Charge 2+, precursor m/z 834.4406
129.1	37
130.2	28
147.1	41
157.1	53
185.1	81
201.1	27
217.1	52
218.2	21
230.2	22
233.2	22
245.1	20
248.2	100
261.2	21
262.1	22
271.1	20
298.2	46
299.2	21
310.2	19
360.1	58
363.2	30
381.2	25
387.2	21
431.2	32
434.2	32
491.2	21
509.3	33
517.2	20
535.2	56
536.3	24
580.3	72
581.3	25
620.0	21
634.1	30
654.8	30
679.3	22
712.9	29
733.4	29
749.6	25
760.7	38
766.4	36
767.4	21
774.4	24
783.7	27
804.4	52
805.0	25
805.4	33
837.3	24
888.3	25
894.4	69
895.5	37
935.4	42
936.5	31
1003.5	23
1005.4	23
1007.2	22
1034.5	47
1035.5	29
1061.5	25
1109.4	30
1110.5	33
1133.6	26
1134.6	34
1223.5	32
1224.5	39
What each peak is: 147.1 [y1], 310.2 [y2], 381.2 [y3], 509.3 [y4], 580.3 [y5], 679.3 [y6], 766.4 [y7], 837.3 [y8], 894.4 [y9], 1109.4 [y11], 1223.5 [y12], 185.1 [b2], 298.2 [b3], 774.4 [b7], 129.1 [y1-H2O], 363.2 [y3-H2O], 491.2 [y4-H2O], 733.4 [y14-H2O(2+)], 157.1 [a2], 581.3 [y5+i], 767.4 [y7+i], 895.5 [y9+i]
Best candidate: AILFNSQGASVAQAYK
Reliability: very high
Calculated monoisotopic mass: 1666.8679 Da
Mass error: -0.7 ppm
Intensity explained: 38%
Bonds covered: 13 of 15
From protein: Glycerol kinase (glpK, Q10Y19)
Residues: 21-36
Organism: Trichodesmium erythraeum
Measured neutral mass: 1666.867 Da
Residues whose order the peaks leave open: A1-I2, S6-Q7

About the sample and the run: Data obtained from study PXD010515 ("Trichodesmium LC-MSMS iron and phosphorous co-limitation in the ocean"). Taxonomy: Trichodesmium erythraeum IMS101. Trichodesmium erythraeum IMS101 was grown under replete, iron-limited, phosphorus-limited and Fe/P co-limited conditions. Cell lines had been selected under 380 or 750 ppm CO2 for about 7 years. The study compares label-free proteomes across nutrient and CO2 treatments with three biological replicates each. Conditions of this sample: strain: IMS101. The digest was prepared with trypsin. Instrument | Orbitrap Fusion. Fragment m/z values are accurate only to about 0.5.